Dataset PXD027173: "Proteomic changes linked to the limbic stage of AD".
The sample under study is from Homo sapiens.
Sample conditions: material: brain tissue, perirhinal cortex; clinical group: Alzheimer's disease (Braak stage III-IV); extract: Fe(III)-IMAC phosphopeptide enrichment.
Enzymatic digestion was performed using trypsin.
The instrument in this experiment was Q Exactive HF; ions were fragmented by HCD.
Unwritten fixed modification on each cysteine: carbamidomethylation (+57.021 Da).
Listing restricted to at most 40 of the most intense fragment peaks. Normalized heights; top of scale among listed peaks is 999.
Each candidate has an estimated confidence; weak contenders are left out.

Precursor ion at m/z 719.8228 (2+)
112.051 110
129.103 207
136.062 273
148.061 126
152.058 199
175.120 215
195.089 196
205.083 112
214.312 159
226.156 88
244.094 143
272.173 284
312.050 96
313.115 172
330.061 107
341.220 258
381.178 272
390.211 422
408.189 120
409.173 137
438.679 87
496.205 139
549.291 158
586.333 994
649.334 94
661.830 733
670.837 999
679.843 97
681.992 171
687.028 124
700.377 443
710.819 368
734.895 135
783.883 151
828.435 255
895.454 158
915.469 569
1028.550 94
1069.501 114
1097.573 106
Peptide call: QDS(ph)LSQNPVSQR
Est. probability: 99%
Molecular formula: C54H92N19O25P; Mass error: +4.2 ppm; Share of listed intensity explained: 51%; Backbone bonds with an ion: 8 of 11; From protein: Glutamate receptor ionotropic, NMDA 2A (GRIN2A, Q12879); Residues: 1023-1034
Peak identities:
precursor-H3PO4^2+	670.837
y5	586.333
y8	915.469
y6	700.377
y3	390.211
precursor-H2O^2+	710.819
y7	828.435
y1	175.120
b3-H3PO4	313.115
y10-H3PO4^2+	549.291
b2	244.094
y10-H3PO4	1097.573
y9	1028.550